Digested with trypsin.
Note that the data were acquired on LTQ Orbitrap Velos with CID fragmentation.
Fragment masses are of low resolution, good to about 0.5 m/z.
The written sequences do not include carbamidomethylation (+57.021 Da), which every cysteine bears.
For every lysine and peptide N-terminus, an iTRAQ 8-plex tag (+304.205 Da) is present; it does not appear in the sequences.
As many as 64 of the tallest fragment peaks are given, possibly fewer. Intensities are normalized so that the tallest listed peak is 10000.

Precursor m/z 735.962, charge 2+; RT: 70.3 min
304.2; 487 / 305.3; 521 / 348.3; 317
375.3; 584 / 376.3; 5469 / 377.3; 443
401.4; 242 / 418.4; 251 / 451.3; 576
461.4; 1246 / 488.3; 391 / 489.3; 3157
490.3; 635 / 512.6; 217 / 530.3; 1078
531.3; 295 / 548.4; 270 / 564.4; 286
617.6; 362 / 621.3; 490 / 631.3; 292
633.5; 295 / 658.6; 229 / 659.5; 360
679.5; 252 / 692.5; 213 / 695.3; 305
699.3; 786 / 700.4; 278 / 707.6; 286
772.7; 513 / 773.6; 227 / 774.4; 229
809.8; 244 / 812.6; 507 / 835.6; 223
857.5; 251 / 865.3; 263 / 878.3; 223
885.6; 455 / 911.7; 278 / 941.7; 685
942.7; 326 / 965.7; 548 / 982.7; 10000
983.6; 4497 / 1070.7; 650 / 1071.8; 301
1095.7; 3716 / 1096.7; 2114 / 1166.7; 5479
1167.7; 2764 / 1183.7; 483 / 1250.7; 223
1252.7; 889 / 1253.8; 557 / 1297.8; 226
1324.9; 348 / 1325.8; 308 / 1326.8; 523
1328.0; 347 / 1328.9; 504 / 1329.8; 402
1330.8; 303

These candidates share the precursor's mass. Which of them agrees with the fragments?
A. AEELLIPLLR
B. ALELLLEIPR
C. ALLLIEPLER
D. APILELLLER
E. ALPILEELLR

Option: E; peptide: ALPILEELLR.

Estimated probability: 0.99
Fragment matches: y3 at 401.4 | y4 at 530.3 | y5 at 659.5 | y7 at 885.6 | y8 at 982.7 | y9 at 1095.7 | y9^2+ at 548.4 | b1 at 376.3 | b2 at 489.3 | b5 at 812.6 | b6 at 941.7 | b7 at 1070.7 | b8 at 1183.7 | y8-17 at 965.7 | a1 at 348.3 | a2 at 461.4 | b1 13C at 377.3 | b2 13C at 490.3 | y4 13C at 531.3 | b6 13C at 942.7 | y8 13C at 983.6 | b7 13C at 1071.8 | y9 13C at 1096.7